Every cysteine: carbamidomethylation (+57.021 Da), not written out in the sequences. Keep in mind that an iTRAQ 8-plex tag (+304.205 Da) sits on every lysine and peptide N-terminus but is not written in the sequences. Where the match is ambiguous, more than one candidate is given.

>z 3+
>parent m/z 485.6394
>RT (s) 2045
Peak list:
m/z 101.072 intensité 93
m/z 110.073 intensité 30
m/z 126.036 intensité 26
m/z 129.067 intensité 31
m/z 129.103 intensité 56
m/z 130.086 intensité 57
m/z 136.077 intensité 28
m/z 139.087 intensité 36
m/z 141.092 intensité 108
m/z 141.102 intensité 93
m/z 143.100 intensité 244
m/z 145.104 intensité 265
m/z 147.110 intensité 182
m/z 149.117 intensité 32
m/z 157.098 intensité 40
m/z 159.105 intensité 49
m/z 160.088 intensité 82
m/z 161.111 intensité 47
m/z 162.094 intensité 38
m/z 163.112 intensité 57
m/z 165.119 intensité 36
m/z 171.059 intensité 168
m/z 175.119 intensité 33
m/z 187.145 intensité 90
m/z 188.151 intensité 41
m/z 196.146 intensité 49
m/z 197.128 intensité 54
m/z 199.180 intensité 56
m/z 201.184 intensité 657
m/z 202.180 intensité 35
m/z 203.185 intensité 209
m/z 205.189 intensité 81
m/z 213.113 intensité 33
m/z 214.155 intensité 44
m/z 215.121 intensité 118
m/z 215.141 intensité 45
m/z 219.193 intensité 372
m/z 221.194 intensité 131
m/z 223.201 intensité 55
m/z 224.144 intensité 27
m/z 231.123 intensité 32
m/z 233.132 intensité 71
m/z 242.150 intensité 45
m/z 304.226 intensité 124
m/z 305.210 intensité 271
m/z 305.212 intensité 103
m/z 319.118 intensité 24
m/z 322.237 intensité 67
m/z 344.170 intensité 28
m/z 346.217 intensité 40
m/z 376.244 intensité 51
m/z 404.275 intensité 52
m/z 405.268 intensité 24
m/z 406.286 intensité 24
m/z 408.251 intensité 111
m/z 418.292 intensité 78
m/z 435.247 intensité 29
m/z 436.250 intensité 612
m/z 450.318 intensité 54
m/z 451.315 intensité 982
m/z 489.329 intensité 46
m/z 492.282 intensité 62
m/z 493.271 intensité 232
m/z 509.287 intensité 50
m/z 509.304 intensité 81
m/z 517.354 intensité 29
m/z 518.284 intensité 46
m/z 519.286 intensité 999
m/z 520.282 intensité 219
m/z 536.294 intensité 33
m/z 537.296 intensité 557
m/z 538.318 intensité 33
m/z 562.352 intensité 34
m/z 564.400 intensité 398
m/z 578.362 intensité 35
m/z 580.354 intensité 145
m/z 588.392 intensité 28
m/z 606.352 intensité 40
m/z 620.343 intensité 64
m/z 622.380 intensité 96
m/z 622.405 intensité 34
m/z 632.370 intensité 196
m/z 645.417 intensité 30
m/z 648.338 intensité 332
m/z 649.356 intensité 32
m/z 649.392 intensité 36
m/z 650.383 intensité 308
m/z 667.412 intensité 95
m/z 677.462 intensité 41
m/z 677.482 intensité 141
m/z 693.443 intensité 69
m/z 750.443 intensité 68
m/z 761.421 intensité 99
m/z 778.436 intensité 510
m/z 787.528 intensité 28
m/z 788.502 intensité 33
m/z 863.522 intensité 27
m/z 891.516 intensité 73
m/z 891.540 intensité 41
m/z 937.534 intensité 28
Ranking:
1. MTLQLIK - almost certain
Calculated monoisotopic mass: 1453.9152 Da; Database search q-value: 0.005; From protein: Suppressor of SWI4 1 homolog (Ppan, Q91YU8); Residues the ladder does not order: none
Peak identities: immonium Q at 101.072 | LQ-CO internal at 214.155 | LQ internal at 242.150 | cleaved tag at 305.210 | a1 at 408.251 | b1 at 436.250 | y1 at 451.315 | a2 at 509.304 | b2-H2O at 519.286 | b2 at 537.296 | y2 at 564.400 | a3 at 622.380 | b3-H2O at 632.370 | b3 at 650.383 | y3 at 677.482 | a4 at 750.443 | b4-NH3 at 761.421 | b4 at 778.436 | y4-H2O at 787.528 | a5 at 863.522 | b5 at 891.516

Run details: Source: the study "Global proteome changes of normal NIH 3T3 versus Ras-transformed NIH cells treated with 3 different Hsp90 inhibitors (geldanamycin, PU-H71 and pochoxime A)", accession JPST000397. Sampled organism(s): Mus musculus. The sample: material: cultured fibroblast cells; time: 24 h treatment; medium: DMEM with 10% fetal bovine serum; mixed in run: normal NIH-3T3 and Ras-transformed NIH-3T3 cells treated with vehicle (DMSO), geldanamycin, PU-H71 or pochoxime A. The proteins had been digested by trypsin. Analysis was carried out on TripleTOF 5600.